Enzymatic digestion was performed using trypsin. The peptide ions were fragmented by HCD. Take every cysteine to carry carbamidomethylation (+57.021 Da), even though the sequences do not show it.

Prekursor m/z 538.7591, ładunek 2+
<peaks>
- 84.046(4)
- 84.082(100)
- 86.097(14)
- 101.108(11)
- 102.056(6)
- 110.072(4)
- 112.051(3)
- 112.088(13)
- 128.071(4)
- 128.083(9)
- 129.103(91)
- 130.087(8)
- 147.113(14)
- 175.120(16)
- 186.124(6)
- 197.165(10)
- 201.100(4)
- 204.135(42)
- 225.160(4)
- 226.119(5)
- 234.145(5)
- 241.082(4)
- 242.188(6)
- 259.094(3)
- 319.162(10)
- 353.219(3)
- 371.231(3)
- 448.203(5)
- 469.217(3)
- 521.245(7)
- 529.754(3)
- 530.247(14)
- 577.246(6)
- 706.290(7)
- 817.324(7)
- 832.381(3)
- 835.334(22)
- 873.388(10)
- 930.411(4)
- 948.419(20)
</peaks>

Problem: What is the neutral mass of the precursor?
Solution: With 1.00728 as the proton mass, (m/z − 1.00728) × 2 = 1075.504 Da.

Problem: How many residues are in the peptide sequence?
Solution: Residue count: 9.

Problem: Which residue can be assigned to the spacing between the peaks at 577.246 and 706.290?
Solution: The separation is 129.044, consistent with glutamate (E) at residue mass 129.043.

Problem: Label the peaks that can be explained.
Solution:
147.11,y1 +K
204.14,y2 +G
319.16,y3 +D
448.20,y4 +E
577.25,y5 +E
706.29,y6 +E
835.33,y7 +E
948.42,y8 +L
242.19,b2 +KL
371.23,b3 +E
873.39,b7
930.41,b8 +G
129.10,y1-18
130.09,y1-17
186.12,y2-18
817.32,y7-18
225.16,b2-17
353.22,b3-18
101.11,a1
529.75,p-18^2+
530.25,p-17^2+
241.08,int(EE-18)
259.09,int(EE)
84.05,Imm-E-18
84.08,Imm-K-17
86.10,Imm-L/I
102.06,Imm-E

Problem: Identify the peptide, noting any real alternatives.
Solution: KLEEEEDGK 0.99

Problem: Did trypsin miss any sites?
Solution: Missed sites: 1, after K1.

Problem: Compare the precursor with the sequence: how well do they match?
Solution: Error in ppm: +0.3 (calculated m/z 538.7589).

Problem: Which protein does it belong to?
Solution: DNA topoisomerase 1 (TOP1, P11387), residues 164 to 172.